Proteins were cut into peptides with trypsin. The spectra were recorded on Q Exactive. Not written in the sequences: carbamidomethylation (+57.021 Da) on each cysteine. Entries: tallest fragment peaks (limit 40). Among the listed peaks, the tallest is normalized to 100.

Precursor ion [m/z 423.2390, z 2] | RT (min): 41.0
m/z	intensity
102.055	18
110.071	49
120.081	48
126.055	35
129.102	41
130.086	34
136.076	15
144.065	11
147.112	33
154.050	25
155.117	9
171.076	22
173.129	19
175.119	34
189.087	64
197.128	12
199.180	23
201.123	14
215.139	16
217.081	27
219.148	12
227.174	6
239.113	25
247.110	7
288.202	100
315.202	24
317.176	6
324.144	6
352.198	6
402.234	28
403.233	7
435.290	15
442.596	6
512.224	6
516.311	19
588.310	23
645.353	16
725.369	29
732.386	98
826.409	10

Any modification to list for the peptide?
No, nothing to report.

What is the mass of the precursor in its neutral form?
Subtract 1.00728 from the m/z and multiply the result by 2: 844.463 Da.

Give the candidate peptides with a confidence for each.
ISELDIR
Conf.: very high, 99%
Could also be: -

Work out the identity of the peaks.
102.055 = immonium E, 173.129 = a2, 175.119 = y1, 201.123 = b2, 288.202 = y2, 403.233 = y3, 516.311 = y4, 645.353 = y5, 732.386 = y6